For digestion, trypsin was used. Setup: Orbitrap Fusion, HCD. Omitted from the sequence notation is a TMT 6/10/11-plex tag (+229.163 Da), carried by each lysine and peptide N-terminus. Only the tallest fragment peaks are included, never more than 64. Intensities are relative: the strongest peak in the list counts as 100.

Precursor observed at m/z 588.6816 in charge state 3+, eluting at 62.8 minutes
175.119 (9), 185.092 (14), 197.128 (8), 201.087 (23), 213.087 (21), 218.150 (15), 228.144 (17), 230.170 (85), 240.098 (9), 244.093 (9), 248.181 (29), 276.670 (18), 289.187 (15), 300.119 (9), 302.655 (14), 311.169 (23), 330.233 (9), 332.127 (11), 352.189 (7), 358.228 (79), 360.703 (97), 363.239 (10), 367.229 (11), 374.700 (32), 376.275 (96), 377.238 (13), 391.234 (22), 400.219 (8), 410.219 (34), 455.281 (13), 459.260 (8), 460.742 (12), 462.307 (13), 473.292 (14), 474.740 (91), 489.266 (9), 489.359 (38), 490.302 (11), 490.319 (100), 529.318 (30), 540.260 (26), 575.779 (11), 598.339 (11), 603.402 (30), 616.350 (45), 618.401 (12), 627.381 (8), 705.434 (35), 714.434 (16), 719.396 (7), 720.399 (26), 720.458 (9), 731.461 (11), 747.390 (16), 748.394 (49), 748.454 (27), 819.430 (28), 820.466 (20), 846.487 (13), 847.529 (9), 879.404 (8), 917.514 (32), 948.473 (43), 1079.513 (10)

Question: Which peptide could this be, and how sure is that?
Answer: QPPPVVPDSEIK (confidence 0.99)

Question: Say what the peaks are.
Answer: 230.170 -> cleaved tag | 300.119 -> internal-PDS | 330.233 -> a1 | 358.228 -> b1 | 376.275 -> y1 | 391.234 -> internal-PPPV | 455.281 -> b2 | 459.260 -> y6^2 | 489.359 -> y2 | 490.302 -> internal-PPPVV | 598.339 -> y9-NH3^2 | 618.401 -> y3 | 705.434 -> y4 | 720.458 -> a5 | 748.454 -> b5 | 820.466 -> y5 | 847.529 -> b6 | 917.514 -> y6

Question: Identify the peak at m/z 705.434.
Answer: That peak, m/z 705.434, is y4: the last 4 residues (SEIK), charge 1+.

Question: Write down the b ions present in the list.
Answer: b1, b2, b5 and b6.